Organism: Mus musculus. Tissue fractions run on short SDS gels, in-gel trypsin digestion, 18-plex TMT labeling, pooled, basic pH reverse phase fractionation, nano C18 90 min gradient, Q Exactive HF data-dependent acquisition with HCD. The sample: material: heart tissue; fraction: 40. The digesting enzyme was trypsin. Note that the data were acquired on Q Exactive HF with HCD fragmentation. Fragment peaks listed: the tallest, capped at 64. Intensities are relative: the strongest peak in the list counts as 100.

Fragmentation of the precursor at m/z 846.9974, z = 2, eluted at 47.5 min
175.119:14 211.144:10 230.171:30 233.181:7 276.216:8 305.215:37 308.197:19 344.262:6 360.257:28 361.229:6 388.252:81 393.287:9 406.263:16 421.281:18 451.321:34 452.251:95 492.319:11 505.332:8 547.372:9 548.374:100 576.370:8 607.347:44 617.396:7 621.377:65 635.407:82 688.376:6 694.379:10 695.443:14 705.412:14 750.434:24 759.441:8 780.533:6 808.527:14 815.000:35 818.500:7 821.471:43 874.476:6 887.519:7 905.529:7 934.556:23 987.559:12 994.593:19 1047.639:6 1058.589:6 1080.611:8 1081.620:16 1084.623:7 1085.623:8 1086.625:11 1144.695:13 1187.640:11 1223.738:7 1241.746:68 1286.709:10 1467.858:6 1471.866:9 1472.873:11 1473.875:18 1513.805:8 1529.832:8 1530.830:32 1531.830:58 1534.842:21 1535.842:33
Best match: [TMTpro]-M[Oxidation]PPLIADSPK[TMTpro], 99%
PTMs: a TMTpro tag on the N-terminus, oxidation on M1 and a TMTpro tag on K10 | Calculated monoisotopic mass: 1691.9777 Da | Bonds covered: 9 of 9 | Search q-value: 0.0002 | Precursor neutral mass: 1691.980 Da
Interpreted peaks:
548.374  y2
452.251  b1
635.407  y3
1241.746  y9
621.377  y9 2+
607.347  internal PPLIAD
821.471  y5
305.215  tag ion
815.000  precursor-CH4SO 2+
451.321  y1
750.434  y4
934.556  y6
994.593  b7-CH4SO
308.197  internal PPL
421.281  internal PPLI
1081.620  b8-CH4SO
695.443  b4-CH4SO
808.527  b5-CH4SO
1144.695  y8
492.319  internal PPLIA
211.144  internal PL
759.441  b4
617.396  y3-H2O
1223.738  y9-H2O
1047.639  y7
1058.589  b7